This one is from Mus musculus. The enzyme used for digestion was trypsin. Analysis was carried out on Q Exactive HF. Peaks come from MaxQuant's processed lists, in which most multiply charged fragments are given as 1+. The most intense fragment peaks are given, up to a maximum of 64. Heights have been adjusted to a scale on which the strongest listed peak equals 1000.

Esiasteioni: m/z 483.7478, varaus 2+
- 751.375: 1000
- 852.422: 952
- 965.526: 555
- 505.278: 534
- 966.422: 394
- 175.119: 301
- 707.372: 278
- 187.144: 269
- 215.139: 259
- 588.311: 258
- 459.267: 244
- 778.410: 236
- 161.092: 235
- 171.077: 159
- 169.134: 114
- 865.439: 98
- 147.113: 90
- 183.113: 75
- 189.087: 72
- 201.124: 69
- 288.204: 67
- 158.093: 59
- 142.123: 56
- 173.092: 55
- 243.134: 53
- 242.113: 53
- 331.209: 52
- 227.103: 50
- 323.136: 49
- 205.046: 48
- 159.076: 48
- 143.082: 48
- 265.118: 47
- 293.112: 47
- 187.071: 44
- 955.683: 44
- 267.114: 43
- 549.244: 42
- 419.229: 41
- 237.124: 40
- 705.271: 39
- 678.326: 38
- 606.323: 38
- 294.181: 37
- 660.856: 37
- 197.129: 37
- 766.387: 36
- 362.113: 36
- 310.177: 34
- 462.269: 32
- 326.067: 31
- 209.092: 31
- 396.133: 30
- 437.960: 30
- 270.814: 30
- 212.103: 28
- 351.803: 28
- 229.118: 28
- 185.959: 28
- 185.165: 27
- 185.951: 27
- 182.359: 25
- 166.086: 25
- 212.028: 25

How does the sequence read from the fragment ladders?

The precursor ion at m/z 483.7478 carries charge 2+, so its neutral mass is 965.481 Da.

Beginning at water plus a proton (19.018), read the y ions from the C-terminus:
y1 147.113: +128.095 = K
y2 294.181: +147.068 = F
y4 505.278: +211.097 = tentatively N + P, order unknown
y5 606.323: +101.045 = T
y6 707.372: +101.049 = T
y7 778.410: +71.038 = A
y8 865.439: +87.029 = S
MH+ minus the last y ion: 101.05 = T

Putting the steps together: TSATT[211.097]FK. This is not a full sequence.

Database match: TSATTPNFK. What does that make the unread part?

211.097 = PN (calculated 211.096)
Total: 965.482 Da calculated, 965.481 Da from the precursor.

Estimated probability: 99%
Labelled peaks: 147.113 (y1), 161.092 (a2), 171.077 (b2-H2O), 189.087 (b2), 242.113 (b3-H2O), 294.181 (y2), 505.278 (y4), 588.311 (y5-H2O), 606.323 (y5), 707.372 (y6), 778.410 (y7), 865.439 (y8)